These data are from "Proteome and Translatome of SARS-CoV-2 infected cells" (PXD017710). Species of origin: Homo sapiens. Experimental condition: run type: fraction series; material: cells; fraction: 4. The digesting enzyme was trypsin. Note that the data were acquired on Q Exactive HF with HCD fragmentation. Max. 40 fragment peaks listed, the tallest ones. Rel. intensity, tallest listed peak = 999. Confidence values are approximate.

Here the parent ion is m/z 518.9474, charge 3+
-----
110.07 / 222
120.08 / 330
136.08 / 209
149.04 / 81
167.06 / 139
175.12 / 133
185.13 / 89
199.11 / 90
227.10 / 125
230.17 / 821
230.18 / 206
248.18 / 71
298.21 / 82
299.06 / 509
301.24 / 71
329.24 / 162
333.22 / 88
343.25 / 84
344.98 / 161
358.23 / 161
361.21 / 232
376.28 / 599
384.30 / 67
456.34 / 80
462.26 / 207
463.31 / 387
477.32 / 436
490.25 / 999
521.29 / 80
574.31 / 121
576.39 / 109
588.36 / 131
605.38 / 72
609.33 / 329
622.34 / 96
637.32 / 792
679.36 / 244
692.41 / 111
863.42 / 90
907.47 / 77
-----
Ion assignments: 120.08 immonium F, 199.11 internal PE-CO, 227.10 internal PE, 230.17 cleaved tag, 333.22 a1, 361.21 b1, 376.28 y1, 462.26 a2, 477.32 y2, 490.25 b2, 588.36 y3-NH3, 605.38 y3, 609.33 a3, 637.32 b3, 692.41 y4, 863.42 b5
Match: [+229.1629]-MEFPESQTK[+229.1629]
Confidence: secure
PTMs: a TMT 6/10/11-plex tag on the N-terminus and a TMT 6/10/11-plex tag on K9; Calculated mass: 1553.8165 Da; Mass error: +2.5 ppm; Species: Homo sapiens; Residues the ladder does not order: P4-E5